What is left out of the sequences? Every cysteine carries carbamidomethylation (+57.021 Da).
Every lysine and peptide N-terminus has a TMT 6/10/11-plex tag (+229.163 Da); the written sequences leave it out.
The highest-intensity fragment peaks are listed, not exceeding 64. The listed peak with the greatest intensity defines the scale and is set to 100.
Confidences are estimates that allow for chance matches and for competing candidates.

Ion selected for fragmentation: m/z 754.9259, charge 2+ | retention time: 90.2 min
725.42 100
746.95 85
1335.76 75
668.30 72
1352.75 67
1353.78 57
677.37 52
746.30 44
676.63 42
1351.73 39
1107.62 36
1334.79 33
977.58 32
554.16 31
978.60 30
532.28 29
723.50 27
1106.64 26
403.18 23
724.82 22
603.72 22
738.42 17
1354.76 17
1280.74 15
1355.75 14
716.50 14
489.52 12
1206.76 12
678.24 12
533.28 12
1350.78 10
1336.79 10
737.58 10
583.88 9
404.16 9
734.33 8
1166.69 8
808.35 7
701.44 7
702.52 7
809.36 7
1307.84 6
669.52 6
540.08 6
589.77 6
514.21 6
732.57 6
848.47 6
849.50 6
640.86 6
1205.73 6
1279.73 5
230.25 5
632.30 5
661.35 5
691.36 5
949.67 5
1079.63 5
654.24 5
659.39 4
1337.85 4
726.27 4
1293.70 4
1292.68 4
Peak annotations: 403.18 = y3 | 404.16 = y3 isotope | 489.52 = b4^2+ | 514.21 = y4-H2O | 532.28 = y4 | 533.28 = y4 isotope | 661.35 = y5 | 701.44 = b2 | 746.30 = p-H2O^2+ | 808.35 = y6 | 848.47 = b3 | 949.67 = a4 | 977.58 = b4 | 1106.64 = b5 | 1205.73 = b6 | 1334.79 = b7
First choice: NKFEEVER, probability 99%
Modifications: only the fixed ones
Elemental formula: C61[13C]8H111N15[15N]2O20
Calculated monoisotopic mass: 1507.8400 Da
Bonds covered: 6 of 7
Measured neutral mass: 1507.837 Da

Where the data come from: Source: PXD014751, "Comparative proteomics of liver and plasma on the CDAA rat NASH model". The specimen is from Rattus norvegicus. Liver homogenised, or plasma depleted of six abundant proteins; SDS denaturation, TCEP/iodoacetamide, acetone precipitation, trypsin/LysC digest, TMT labelling, high-pH reversed-phase fractionation into 8 fractions; nanoLC C18 75 cm, Orbitrap Fusion Lumos SPS-MS3. Recorded for this sample: strain: Han Wistar (RjHan:WI); time: 12 weeks on diet; diet: CDAA and CSAA animals mixed in one TMT plex. Proteins were subjected to digestion with trypsin. These are CID spectra acquired on Orbitrap Fusion Lumos. Low-resolution MS/MS; allow 0.5 m/z on fragment masses.